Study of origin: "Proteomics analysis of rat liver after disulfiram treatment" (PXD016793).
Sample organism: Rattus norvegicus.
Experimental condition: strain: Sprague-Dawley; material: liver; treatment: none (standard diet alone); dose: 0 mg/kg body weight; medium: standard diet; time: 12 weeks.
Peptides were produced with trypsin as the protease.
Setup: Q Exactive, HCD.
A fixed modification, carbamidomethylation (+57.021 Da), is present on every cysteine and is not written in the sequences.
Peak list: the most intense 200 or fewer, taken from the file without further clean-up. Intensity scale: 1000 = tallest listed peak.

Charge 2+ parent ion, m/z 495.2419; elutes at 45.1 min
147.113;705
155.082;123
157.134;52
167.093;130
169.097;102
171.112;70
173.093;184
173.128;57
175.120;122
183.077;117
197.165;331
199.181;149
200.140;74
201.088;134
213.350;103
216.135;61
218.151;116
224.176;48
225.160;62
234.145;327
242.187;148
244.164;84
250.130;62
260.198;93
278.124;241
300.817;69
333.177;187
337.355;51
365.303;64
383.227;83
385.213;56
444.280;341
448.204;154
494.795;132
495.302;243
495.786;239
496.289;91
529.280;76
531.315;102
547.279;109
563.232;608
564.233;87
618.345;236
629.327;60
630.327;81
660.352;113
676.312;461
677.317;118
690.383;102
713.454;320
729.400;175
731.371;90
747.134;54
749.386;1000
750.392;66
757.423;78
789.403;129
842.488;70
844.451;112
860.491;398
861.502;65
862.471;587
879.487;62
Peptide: EALIDN(+0.98)GEK
ID confidence: very high, 99%
Competing matches: -
PTMs: deamidation on N6
Calculated monoisotopic mass: 988.4713 Da
Error: -2.1 ppm
Precursor neutral mass: 988.469 Da
Annotation: y1+ 147.113, a2+ 173.093, b2-H2O+ 183.077, b2+ 201.088, y3+ 333.177, y4+ 448.204, y5+ 563.232, y5+ M+1 564.233, y6+ 676.312, y6+ M+1 677.317, y7+ 789.403